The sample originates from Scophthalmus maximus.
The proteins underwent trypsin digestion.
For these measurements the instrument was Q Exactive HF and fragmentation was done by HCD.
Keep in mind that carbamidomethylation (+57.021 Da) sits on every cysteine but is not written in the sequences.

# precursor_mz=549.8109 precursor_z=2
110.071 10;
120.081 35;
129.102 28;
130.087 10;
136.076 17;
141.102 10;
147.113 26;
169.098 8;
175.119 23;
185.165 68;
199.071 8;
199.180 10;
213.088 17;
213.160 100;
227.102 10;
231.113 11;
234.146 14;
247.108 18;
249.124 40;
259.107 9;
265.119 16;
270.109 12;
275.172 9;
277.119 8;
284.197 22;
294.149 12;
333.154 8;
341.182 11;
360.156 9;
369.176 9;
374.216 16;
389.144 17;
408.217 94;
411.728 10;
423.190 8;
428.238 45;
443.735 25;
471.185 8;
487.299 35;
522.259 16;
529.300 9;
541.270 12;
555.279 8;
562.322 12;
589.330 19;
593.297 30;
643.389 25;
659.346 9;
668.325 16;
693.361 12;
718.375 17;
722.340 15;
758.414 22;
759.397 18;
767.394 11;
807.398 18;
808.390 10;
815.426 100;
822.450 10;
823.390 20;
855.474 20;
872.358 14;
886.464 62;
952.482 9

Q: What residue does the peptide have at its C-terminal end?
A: That is lysine (K).

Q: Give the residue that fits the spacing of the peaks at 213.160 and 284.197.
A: The interval measures 71.037 and matches alanine (A), residue mass 71.037.

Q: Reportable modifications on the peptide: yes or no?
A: No, there is none to report.

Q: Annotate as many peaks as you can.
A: b2 (213.160) | y8 (815.426) | y8(2+) (408.217) | a2 (185.165) | y9 (886.464) | y1-18 (129.102) | y1 (147.113) | y9(2+) (443.735) | b3 (284.197) | y6 (589.330) | y7 (718.375) | y1-17 (130.087) | int. PEGTVA (555.279)

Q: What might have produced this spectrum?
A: VLAPEGTVANK 0.99

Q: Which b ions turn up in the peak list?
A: b2 and b3.

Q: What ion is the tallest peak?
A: m/z 213.160 corresponds to b2, i.e. the first 2 residues (VL), charge 1+.

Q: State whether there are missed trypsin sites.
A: No missed cleavages.

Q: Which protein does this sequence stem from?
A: GTPase activating protein (SH3 domain) binding protein 1 (g3bp1, A0A8D3A148), residues 132 to 142 (shared; other genes: 2).